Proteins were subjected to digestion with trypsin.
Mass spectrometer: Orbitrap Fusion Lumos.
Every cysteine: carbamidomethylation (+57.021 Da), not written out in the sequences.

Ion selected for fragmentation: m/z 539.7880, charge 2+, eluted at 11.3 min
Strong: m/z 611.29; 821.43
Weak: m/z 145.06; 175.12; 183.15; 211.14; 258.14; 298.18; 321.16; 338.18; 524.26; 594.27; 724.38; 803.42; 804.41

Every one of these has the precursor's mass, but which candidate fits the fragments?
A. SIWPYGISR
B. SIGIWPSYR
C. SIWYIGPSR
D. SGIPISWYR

Option D.

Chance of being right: 99%
Peak annotations: 821.43 [y6], 611.29 [y4], 183.15 [IP-CO internal], 724.38 [y5], 211.14 [IP internal], 803.42 [y6-H2O], 524.26 [y3], 804.41 [y6-NH3], 175.12 [y1], 258.14 [b3], 298.18 [PIS internal], 321.16 [y2-NH3], 338.18 [y2], 145.06 [b2], 594.27 [y4-NH3]